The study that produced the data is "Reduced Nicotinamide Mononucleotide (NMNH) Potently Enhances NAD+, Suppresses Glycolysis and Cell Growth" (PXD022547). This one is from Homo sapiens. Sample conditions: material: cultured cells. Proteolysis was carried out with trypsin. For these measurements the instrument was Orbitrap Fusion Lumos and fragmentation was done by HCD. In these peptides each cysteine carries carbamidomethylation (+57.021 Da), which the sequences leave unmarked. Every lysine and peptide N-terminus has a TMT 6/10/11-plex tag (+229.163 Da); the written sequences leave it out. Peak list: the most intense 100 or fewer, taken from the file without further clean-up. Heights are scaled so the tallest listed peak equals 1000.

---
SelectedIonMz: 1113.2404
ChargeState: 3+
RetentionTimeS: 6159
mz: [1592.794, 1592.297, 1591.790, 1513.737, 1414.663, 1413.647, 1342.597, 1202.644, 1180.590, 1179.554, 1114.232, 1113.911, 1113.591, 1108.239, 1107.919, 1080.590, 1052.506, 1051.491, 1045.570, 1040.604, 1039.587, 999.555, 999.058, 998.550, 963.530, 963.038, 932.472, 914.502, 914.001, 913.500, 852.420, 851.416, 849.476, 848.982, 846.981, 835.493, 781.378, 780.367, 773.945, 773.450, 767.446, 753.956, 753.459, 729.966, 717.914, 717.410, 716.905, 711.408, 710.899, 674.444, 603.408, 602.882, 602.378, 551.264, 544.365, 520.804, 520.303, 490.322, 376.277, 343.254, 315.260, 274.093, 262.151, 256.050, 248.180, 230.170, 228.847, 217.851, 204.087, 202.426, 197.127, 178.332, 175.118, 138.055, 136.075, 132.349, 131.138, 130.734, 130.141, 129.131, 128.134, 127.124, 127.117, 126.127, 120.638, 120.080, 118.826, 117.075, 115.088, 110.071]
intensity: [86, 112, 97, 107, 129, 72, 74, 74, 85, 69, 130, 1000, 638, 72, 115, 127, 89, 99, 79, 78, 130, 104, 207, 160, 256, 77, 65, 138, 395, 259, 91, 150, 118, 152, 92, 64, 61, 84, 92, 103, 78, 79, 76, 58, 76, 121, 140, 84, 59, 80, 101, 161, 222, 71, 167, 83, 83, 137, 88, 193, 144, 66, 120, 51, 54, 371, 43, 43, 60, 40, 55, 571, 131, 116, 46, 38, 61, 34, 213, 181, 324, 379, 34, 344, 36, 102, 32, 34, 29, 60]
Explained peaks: y1 175.118; y6 780.367; y7 851.416; y9 1051.491; y10 1179.554; y11 1342.597; y12 1413.647; b1 343.254; b2 490.322; b3 603.408; b4 674.444; b7^2+ 602.378; b9^2+ 710.899; b10^2+ 767.446; b11^2+ 848.982; b12^2+ 913.500; b13^2+ 963.038; b14^2+ 998.550; a1 315.260; immonium F 120.080; immonium Y 136.075; cleaved tag 230.170; reporter ion 126.127; reporter ion 127.124; reporter ion 128.134; reporter ion 129.131; reporter ion 130.141; reporter ion 131.138; b7^2+ M+1 602.882; y6 M+1 781.378; b11^2+ M+1 849.476; y7 M+1 852.420; b12^2+ M+1 914.001; b12^2+ M+2 914.502; b14^2+ M+1 999.058; b14^2+ M+2 999.555
Peptide candidates:
- IFLAGKDGCLYEVAYQAEAGWFSQR, 0.99
Chemical formula: C148[13C]8H231N35[15N]2O42S
Mass error: -0.4 ppm
Matched intensity: 47%
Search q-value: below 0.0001
Taxon: Homo sapiens
Precursor neutral mass: 3336.699 Da
Order taken from the database: G5-D7, G8-C9, A17-E18, G20-Q24